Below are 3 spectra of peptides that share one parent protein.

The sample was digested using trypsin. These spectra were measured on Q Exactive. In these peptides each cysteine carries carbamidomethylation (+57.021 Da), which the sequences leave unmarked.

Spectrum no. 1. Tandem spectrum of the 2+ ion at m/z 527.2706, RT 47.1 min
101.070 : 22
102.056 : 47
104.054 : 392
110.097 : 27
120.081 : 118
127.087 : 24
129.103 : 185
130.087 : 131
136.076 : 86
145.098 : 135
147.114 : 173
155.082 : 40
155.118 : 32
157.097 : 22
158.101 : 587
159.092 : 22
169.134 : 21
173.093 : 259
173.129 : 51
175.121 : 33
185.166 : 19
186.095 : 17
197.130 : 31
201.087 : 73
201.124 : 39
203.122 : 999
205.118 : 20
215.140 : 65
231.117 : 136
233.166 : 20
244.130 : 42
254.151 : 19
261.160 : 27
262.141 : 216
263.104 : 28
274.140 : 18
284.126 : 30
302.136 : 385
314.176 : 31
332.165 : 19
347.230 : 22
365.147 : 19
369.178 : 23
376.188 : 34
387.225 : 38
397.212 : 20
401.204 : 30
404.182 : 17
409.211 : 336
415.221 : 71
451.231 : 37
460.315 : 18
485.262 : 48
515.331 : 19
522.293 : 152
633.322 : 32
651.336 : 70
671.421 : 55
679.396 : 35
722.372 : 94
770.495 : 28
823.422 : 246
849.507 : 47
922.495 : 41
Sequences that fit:
1) MVTAEIFDK (secure, 99%)
Fragment matches:
102.056,E immonium
104.054,M immonium
120.081,F immonium
129.103,y1-H2O+
130.087,y1-NH3+
145.098,int. TA-CO
147.114,y1+
155.082,int. TA-H2O
173.093,int. TA
173.129,int. VT-CO
201.087,int. AE
201.124,int. VT
203.122,a2+
231.117,b2+
233.166,int. IF-CO
244.130,y2-H2O+
261.160,int. IF
262.141,y2+
263.104,int. FD
284.126,int. TAE-H2O
302.136,int. TAE
332.165,b3+
376.188,int. IFD
401.204,int. VTAE
409.211,y3+
415.221,int. TAEI
522.293,y4+
633.322,y5-H2O+
651.336,y5+
722.372,y6+
823.422,y7+
922.495,y8+

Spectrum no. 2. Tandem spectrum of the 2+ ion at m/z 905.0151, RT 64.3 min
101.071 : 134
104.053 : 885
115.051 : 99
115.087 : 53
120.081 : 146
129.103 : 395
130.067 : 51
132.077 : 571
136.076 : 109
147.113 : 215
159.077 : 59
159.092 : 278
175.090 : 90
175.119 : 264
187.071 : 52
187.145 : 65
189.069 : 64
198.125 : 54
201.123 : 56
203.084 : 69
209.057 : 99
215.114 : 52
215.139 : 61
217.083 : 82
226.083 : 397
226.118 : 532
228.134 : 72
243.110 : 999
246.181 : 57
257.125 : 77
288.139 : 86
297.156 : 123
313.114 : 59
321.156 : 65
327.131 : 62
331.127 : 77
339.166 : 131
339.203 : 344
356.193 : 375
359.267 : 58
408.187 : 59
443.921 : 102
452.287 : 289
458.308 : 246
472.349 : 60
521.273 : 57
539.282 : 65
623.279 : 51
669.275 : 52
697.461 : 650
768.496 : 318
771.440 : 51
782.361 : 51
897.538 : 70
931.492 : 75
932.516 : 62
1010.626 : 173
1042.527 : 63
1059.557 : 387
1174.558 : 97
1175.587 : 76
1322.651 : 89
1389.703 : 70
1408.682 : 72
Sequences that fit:
1) NQLNSEILEAPQLLVK (secure, 99%)
Fragment matches:
101.071,Q immonium
129.103,y1-H2O+
147.113,y1+
215.114,a2+
226.083,b2-NH3+
243.110,b2+
246.181,y2+
297.156,int. APQ
313.114,int. NSE-H2O
331.127,int. NSE
339.166,b3-NH3+
339.203,int. PQL
356.193,b3+
359.267,y3+
452.287,int. PQLL
472.349,y4+
669.275,b6-NH3+
697.461,y6+
768.496,y7+
782.361,b7-NH3+
897.538,y8+
1010.626,y9+

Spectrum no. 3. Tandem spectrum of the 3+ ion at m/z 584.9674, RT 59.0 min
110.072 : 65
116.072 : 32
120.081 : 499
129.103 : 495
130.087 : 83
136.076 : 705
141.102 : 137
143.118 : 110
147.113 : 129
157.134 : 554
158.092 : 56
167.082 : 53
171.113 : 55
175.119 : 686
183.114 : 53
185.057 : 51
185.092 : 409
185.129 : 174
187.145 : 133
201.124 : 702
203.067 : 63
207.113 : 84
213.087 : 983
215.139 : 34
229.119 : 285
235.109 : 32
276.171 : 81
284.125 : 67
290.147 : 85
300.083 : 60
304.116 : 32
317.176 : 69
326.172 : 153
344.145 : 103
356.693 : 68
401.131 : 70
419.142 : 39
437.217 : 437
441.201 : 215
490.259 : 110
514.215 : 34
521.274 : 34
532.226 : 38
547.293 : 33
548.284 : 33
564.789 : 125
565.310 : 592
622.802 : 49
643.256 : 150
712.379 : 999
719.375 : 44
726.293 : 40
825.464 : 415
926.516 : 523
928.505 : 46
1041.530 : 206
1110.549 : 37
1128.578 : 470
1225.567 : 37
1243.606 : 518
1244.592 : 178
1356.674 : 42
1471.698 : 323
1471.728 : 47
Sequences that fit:
1) IAPDLDSDTLFKFDR (secure, 99%)
Fragment matches:
120.081,F immonium
157.134,a2+
158.092,y1-NH3+
175.119,y1+
185.057,int. DS-H2O
185.092,int. PD-CO
185.129,b2+
187.145,int. TL-CO
201.124,int. DL-CO
203.067,int. DS
213.087,int. PD
215.139,int. TL
229.119,int. DL
276.171,int. FK
284.125,int. APD
290.147,y2+
304.116,int. SDT
326.172,int. PDL
344.145,int. DLD
356.693,y5++
419.142,int. DSDT
437.217,y3+
441.201,int. PDLD
521.274,y8++
547.293,y4-H2O+
548.284,y4-NH3+
564.789,y9++
565.310,y4+
643.256,int. PDLDSD
712.379,y5+
825.464,y6+
926.516,y7+
1110.549,y9-H2O+
1128.578,y9+
1243.606,y10+
1356.674,y11+
1471.698,y12+

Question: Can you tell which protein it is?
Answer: C4-type zinc ribbon domain-containing protein (HMPREF9195_02183, A0AA87NQI1, Treponema medium).

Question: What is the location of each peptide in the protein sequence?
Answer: MVTAEIFDK (1-9), NQLNSEILEAPQLLVK (21-36), IAPDLDSDTLFKFDR (169-183).

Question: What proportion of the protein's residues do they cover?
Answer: 40 of 274 residues; coverage 15%.